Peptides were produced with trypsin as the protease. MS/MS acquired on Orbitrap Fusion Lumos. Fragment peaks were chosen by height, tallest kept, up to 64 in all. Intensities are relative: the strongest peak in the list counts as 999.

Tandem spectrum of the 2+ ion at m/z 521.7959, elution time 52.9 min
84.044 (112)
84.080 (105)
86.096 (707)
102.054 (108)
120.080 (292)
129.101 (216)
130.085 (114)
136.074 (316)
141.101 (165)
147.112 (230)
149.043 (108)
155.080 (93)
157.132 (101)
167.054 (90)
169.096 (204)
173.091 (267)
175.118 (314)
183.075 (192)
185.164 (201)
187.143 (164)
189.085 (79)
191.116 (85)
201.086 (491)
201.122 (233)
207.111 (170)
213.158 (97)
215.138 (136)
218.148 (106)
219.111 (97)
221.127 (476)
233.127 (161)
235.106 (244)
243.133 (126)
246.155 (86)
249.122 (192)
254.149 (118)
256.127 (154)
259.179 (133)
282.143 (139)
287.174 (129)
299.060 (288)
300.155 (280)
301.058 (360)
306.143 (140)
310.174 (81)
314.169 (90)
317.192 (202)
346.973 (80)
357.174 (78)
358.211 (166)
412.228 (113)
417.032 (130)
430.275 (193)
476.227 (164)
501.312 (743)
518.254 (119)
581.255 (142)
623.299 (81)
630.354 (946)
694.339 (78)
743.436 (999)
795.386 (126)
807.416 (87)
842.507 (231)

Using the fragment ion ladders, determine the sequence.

The uncharged mass of the precursor at m/z 521.7959 (2+) is 1041.577 Da.

Series: y; read from: C-terminus; start: water plus a proton (19.018):
y1 175.118: +156.100 = R
y2 246.155: +71.037 = A
y3 317.192: +71.037 = A
y4 430.275: +113.083 = L/I
y5 501.312: +71.037 = A
y6 630.354: +129.042 = E
y7 743.436: +113.082 = L/I
y8 842.507: +99.071 = V
Beyond the last y ion, up to the whole peptide (MH+): 200.08 = possibly A + E

Here is the b series, read from the N-terminus and starting from a proton (1.007):
b2 201.086: +200.079 = possibly A + E
b3 300.155: +99.069 = V

Reading, N- to C-terminus: <gap 200.079>VLEALAAR (unresolved stretches are given as masses). Each L may be isoleucine.

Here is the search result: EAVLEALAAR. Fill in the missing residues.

EA weighs 200.080, for the gap of 200.079.
Total: 1041.582 Da calculated, 1041.577 Da from the precursor.

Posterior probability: 0.99
Interpreted peaks: imm(E-H2O) = 84.044, imm(L/I) = 86.096, a1 = 102.054, a2 = 173.091, y1 = 175.118, b2-H2O = 183.075, int(VL-CO) = 185.164, b2 = 201.086, int(VL) = 213.158, int(LE-CO) = 215.138, int(LE) = 243.133, y2 = 246.155, b3-H2O = 282.143, b3 = 300.155, int(LEA) = 314.169, y3 = 317.192, y4 = 430.275, y5 = 501.312, y6 = 630.354, y7 = 743.436, y8 = 842.507